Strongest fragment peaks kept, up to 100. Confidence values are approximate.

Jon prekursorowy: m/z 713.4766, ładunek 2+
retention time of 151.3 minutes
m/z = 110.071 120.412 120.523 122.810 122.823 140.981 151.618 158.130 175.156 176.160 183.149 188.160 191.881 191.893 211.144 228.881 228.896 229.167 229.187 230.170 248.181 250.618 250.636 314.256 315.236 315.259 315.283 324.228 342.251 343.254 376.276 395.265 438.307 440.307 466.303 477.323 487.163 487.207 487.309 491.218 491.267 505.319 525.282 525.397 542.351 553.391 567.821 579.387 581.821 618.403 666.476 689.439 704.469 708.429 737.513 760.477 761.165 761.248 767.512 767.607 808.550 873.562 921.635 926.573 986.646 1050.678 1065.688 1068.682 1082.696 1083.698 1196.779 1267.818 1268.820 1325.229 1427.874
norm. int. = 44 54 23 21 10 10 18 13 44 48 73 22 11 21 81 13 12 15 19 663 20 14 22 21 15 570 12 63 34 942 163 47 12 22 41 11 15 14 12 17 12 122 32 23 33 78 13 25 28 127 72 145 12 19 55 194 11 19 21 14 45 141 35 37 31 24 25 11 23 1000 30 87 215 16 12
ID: (+229.16)-IPILAALEK(+229.16) (prob. 99%)
Theoretical neutral mass: 1424.9372 Da; Error: +1.0 ppm; Matched intensity: 80%; Bond coverage: 8 of 8; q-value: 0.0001; Protein match: ATP-dependent Clp protease ATP-binding subunit ClpX (clpX, A0AAX0K357); Location: 304-312; Taxon: Lacticaseibacillus rhamnosus; Neutral mass: 1424.939 Da
Fragment matches: 376.28 y1; 505.32 y2; 618.40 y3; 689.44 y4; 760.48 y5; 873.56 y6; 986.65 y7; 1083.70 y8; 542.35 y8^2+; 343.25 b1; 440.31 b2; 553.39 b3; 666.48 b4; 737.51 b5; 808.55 b6; 921.64 b7; 1050.68 b8; 487.31 y2-18; 1065.69 y8-18; 315.26 a1; 525.40 a3; 704.47 precursor-18^2+; 183.15 internal PI-28; 211.14 internal PI; 324.23 internal PIL; 395.27 internal PILA; 466.30 internal PILAA; 579.39 internal PILAAL; 230.17 cleaved tag

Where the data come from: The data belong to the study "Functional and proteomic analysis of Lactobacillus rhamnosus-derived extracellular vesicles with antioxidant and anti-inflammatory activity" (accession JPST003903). Biological source: Lacticaseibacillus rhamnosus. Recorded for this sample: strain: BS-Pro-8 (KCTC 15876BP); material: bacterial vesicles (extracellular vesicles and cell-derived vesicles, pooled); method: TMT 6-plex, nano-LC C18, Orbitrap Exploris 480; tmt channels: extracellular vesicles and cell-derived vesicles. Digestion enzyme: trypsin. These are HCD spectra.